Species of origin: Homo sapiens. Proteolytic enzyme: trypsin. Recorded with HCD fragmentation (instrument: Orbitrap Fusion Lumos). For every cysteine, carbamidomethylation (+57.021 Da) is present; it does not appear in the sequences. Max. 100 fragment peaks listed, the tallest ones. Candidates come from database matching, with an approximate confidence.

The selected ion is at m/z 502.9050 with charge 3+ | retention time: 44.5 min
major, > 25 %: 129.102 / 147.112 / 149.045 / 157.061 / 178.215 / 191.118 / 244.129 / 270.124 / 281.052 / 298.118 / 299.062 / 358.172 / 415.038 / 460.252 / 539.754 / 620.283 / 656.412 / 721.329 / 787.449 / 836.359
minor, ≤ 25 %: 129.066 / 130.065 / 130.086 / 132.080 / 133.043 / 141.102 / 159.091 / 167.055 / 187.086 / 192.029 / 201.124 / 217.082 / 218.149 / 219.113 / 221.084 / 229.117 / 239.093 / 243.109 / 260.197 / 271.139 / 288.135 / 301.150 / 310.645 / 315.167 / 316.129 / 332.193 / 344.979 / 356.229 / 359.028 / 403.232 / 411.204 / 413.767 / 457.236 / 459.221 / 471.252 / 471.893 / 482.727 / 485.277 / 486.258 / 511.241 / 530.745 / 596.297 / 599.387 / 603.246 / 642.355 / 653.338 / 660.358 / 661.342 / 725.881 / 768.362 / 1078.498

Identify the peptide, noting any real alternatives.
EWLK[GG]DTCGANAK - high

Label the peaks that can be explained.
129.10: y1-H2O
130.09: y1-NH3
133.04: imm(C(cam))
147.11: y1
159.09: imm(W)
201.12: y2-NH3
218.15: y2
243.11: GAN internal
288.14: a2
298.12: b2-H2O
310.65: y6²⁺
315.17: y3-NH3
316.13: b2
332.19: y3
403.23: y4
411.20: b3-H2O
459.22: K[GG]DT internal
460.25: y5
530.75: y9-H2O²⁺
539.75: y9²⁺
596.30: y10²⁺
620.28: y6
653.34: b4-H2O
721.33: y7
768.36: b5-H2O
836.36: y8
1078.50: y9

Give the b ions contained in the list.
b2.

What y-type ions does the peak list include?
y1, y2, y3, y4, y5, y6, y7, y8, y9 and y10.

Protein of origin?
Barrier-to-autointegration factor (BANF1, O75531), residues 61 to 72.

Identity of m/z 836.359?
At m/z 836.359 the ion is y8, which denotes the last 8 residues (DTCGANAK), charge 1+.